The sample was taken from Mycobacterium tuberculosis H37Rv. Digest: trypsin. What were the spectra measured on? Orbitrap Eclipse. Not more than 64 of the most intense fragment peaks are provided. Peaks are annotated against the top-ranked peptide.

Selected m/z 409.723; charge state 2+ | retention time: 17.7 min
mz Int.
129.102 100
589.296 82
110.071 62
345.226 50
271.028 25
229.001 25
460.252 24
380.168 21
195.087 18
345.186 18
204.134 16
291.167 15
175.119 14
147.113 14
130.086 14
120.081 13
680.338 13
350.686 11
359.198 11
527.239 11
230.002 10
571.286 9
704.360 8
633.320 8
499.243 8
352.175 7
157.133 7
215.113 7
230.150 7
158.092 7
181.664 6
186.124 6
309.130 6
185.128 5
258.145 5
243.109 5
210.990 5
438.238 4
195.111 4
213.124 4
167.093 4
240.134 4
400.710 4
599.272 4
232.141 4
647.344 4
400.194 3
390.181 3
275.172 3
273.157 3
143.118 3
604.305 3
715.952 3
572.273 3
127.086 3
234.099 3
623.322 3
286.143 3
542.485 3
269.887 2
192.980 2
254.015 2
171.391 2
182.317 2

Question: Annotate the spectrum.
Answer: y1 at 175.12 | y2 at 232.14 | y3 at 345.23 | y4 at 460.25 | y5 at 589.30 | b2 at 230.15 | y1-17 at 158.09 | y2-17 at 215.11 | y5-18 at 571.29 | y5-17 at 572.27 | y5-18^2 at 286.14 | y6-17^2 at 350.69 | b2-17 at 213.12

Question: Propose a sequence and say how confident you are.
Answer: TKEDLGR
Estimated confidence: firm
Next best: none close
Likely also present: HGGGAFSGK, charge 2, m/z 409.20; its peaks: y1 at 147.11 | b2 at 195.09 | y2 at 204.13 | y3 at 291.17 | b4 at 309.13 | b5 at 380.17 | y4 at 438.24 | b6 at 527.24 | y8 at 680.34